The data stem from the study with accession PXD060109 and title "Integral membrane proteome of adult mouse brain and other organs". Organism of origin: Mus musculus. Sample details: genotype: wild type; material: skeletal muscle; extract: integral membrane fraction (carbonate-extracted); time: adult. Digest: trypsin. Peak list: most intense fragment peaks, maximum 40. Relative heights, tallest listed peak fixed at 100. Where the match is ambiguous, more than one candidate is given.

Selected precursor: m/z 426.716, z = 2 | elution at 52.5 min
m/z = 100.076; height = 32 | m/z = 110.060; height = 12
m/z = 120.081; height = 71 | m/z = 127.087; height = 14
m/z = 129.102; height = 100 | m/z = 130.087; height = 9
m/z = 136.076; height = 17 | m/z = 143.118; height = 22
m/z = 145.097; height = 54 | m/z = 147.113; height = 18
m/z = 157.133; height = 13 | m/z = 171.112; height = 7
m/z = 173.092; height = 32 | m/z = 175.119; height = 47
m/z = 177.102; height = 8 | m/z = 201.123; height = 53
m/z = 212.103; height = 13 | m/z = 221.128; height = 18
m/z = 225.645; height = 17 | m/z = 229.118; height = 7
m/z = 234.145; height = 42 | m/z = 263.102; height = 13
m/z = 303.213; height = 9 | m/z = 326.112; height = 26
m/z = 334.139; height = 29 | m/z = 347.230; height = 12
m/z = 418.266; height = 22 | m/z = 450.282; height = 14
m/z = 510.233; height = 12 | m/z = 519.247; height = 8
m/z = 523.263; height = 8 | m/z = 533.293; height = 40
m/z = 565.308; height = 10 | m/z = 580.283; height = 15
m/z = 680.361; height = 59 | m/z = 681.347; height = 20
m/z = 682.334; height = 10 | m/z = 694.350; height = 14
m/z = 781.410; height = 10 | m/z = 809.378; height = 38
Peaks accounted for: y1 175.119; y2 326.112; y4 510.233; y6 694.350; b3-H2O 212.103
Interpretation: GTAIAIC(+47.98)R
Match probability: 40%
Next best: something unlisted (60%)